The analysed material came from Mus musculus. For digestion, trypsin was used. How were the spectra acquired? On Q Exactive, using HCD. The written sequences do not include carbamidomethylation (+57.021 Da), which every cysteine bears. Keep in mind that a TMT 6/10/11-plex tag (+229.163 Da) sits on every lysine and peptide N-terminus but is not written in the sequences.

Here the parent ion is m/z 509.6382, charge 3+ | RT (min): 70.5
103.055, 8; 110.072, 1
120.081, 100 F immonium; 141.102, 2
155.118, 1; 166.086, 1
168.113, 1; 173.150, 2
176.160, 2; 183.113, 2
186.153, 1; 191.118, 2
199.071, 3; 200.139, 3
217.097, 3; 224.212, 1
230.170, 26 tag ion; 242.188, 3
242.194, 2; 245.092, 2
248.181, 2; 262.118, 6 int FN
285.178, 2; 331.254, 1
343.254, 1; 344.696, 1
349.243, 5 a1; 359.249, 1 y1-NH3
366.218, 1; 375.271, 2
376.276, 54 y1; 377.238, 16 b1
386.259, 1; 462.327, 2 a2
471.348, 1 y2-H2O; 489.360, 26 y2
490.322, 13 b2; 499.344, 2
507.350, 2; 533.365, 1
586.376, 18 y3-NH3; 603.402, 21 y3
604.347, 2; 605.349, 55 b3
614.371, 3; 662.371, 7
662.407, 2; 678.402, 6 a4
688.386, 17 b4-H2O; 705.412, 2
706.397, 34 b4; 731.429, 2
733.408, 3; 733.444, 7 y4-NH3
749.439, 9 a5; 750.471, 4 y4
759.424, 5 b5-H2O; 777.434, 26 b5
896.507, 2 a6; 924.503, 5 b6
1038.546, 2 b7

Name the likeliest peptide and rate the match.
FLDTAFNLK
Reliability: high

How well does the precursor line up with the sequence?
We calculate m/z 509.6376, so the error is +1.2 ppm.